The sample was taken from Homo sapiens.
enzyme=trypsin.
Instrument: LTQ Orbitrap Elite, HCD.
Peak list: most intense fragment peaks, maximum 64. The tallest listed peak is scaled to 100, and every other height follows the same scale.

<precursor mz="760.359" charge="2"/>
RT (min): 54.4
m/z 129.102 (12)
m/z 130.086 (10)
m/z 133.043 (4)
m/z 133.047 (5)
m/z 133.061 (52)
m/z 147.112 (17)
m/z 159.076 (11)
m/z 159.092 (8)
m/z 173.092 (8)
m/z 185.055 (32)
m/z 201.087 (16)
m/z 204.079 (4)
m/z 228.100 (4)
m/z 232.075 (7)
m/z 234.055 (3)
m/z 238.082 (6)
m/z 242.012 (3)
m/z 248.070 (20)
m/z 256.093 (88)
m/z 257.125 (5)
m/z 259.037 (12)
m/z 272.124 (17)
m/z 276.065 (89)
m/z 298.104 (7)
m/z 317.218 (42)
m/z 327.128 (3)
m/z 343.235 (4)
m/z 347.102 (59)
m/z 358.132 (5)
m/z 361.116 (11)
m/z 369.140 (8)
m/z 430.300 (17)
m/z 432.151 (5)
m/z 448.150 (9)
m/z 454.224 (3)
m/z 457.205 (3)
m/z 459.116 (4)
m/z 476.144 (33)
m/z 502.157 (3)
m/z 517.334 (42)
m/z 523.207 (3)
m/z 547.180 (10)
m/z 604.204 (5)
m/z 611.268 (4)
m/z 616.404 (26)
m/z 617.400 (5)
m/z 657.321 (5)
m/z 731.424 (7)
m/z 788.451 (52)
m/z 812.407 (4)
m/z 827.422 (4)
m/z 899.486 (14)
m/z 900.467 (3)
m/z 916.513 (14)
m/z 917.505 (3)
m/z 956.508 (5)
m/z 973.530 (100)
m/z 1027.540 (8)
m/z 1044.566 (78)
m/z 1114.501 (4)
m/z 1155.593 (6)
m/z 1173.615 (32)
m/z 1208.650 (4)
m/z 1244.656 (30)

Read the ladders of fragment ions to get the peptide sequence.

Precursor m/z 760.359 at 2+ works out to 1518.703 Da neutral mass.

The y ladder begins at 19.018 (water plus a proton) and is read from the C-terminus:
y1 147.112: +128.094 = K
y3 317.218: +170.106 = possibly A + V, or G + L/I (order not shown)
y4 430.300: +113.082 = L/I
y5 517.334: +87.034 = S
y6 616.404: +99.070 = V
y7 731.424: +115.020 = D
y8 788.451: +57.027 = G
y9 916.513: +128.062 = Q
y10 973.530: +57.017 = G
y11 1044.566: +71.036 = A
y12 1173.615: +129.049 = E
y13 1244.656: +71.041 = A
From the last y ion to the intact peptide (MH+): 275.05 = possibly C(+57.02) + D (order not shown)

b-ion ladder, read starting at the N-terminus, from a single proton (1.007):
b2 276.065: +275.058 = possibly C(+57.02) + D (order not shown)
b3 347.102: +71.037 = A
b4 476.144: +129.042 = E
b5 547.180: +71.036 = A
b6 604.204: +57.024 = G

Result: [275.058 Da]AEAGQGDVSL[170.106 Da]K, incomplete where a mass is shown. Mass does not tell L from I, so L stands for either.

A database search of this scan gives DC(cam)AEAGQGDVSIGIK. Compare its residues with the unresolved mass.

Gap 275.058 -> DC(cam) (275.058)
Gap 170.106 -> GI (170.106)
The whole peptide comes to 1518.698 Da, against 1518.703 measured.

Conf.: 0.99
Labelled peaks:
| m/z | ion |
|---|---|
| 129.102 | y1-H2O |
| 130.086 | y1-NH3 |
| 133.043 | Imm-C(cam) |
| 147.112 | y1 |
| 173.092 | int AE-CO |
| 201.087 | int AE |
| 204.079 | int C(cam)A-CO |
| 232.075 | int C(cam)A |
| 248.070 | a2 |
| 257.125 | int AGQ |
| 272.124 | int AEA |
| 276.065 | b2 |
| 317.218 | y3 |
| 347.102 | b3 |
| 361.116 | int C(cam)AE |
| 430.300 | y4 |
| 432.151 | int C(cam)AEA |
| 448.150 | a4 |
| 476.144 | b4 |
| 517.334 | y5 |
| 547.180 | b5 |
| 604.204 | b6 |
| 616.404 | y6 |
| 731.424 | y7 |
| 788.451 | y8 |
| 899.486 | y9-NH3 |
| 916.513 | y9 |
| 956.508 | y10-NH3 |
| 973.530 | y10 |
| 1027.540 | y11-NH3 |
| 1044.566 | y11 |
| 1155.593 | y12-H2O |
| 1173.615 | y12 |
| 1244.656 | y13 |